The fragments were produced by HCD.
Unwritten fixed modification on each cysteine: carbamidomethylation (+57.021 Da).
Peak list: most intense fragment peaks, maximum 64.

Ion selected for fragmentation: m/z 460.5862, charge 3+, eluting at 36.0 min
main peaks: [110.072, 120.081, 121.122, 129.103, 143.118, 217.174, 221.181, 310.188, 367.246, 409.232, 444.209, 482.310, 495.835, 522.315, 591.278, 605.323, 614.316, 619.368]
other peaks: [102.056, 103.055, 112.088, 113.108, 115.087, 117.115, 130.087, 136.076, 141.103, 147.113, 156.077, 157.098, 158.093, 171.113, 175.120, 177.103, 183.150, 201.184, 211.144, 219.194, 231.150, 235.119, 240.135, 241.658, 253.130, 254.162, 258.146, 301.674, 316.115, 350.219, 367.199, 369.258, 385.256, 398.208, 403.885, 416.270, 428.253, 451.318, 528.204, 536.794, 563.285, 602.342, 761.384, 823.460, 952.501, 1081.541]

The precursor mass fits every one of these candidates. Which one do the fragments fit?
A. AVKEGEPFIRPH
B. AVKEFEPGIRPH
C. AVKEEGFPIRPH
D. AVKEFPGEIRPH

The answer is AVKEEGFPIRPH, option C.

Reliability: 0.99
Interpreted peaks:
619.368 → y5
120.081 → Imm-F
310.188 → y5++
143.118 → a2
522.315 → y4
110.072 → Imm-H
614.316 → b6
605.323 → y10++
409.232 → y3
444.209 → internal-KEEG
367.246 → internal-PIR
171.113 → b2
253.130 → y2
823.460 → y7
156.077 → y1
240.135 → internal-KE-H2O
952.501 → y8
403.885 → y10+++
183.150 → internal-PI-CO
761.384 → b7
316.115 → internal-EEG
258.146 → internal-KE
254.162 → internal-RP
211.144 → internal-PI
1081.541 → y9
141.103 → b3-H2O++
102.056 → Imm-E
428.253 → b4
112.088 → Imm-R-NH3
602.342 → y5-NH3
301.674 → y5-NH3++
235.119 → y2-H2O